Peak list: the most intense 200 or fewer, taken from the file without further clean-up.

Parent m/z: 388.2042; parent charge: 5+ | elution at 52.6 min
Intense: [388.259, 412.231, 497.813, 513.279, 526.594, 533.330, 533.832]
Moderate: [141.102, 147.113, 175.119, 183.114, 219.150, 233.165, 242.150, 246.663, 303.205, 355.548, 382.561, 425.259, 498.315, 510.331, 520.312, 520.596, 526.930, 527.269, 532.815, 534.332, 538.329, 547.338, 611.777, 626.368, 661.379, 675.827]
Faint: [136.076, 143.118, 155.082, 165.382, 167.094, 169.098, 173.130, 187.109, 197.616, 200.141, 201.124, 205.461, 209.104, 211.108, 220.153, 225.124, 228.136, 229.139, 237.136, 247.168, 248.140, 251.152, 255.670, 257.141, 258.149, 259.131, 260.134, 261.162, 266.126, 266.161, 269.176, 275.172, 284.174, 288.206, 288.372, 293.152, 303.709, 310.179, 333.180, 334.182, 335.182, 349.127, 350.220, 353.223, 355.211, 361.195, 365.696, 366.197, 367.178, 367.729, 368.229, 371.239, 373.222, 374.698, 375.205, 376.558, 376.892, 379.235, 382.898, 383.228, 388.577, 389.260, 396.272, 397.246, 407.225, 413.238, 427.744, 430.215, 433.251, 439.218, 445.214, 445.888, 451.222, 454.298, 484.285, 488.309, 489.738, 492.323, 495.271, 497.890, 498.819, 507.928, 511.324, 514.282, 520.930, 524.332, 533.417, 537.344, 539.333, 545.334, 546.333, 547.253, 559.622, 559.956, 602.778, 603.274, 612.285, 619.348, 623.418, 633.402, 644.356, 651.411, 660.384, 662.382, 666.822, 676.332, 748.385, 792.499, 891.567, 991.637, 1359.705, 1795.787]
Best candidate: IFVGGIKEDTEEH(+57.02)HLR
Chance of being right: 45%
Next best: LFVGGIKEDTEEH(+57.02)HLR (45%)
Interpreted peaks, taking the likeliest candidate: 175.119 [y1] | 228.136 [int. GGI] | 233.165 [a2] | 261.162 [b2] | 288.206 [y2] | 293.152 [y6 3+] | 310.179 [y4 2+] | 365.696 [y5-H2O 2+] | 366.197 [y5-H2O 2+ iso1] | 374.698 [y5 2+] | 425.259 [y3] | 430.215 [y6-H2O 2+] | 439.218 [y6 2+] | 489.738 [y7 2+] | 526.594 [y13 3+] | 526.930 [y13 3+ iso1] | 527.269 [y13 3+ iso2] | 547.253 [y8 2+] | 559.622 [y14 3+] | 559.956 [y14 3+ iso1] | 602.778 [y9-H2O 2+] | 603.274 [y9-NH3 2+] | 611.777 [y9 2+] | 619.348 [y4] | 666.822 [y10-H2O 2+] | 675.827 [y10 2+] | 676.332 [y10 2+ iso1] | 748.385 [y5]

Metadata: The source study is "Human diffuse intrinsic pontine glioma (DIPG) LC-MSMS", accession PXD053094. Organism of origin: Homo sapiens. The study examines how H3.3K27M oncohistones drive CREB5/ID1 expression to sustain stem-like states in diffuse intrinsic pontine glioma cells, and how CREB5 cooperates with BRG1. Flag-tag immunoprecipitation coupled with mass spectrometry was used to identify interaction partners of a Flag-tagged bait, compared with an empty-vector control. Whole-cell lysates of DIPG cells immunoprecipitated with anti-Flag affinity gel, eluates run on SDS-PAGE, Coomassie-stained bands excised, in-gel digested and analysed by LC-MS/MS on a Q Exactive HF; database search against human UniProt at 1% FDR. Experimental condition: material: anti-Flag immunoprecipitate from whole-cell lysate; extract: Flag affinity pull-down, SDS-PAGE gel bands. The digest was prepared with trypsin. Acquisition details: instrument Q Exactive HF, fragmentation HCD.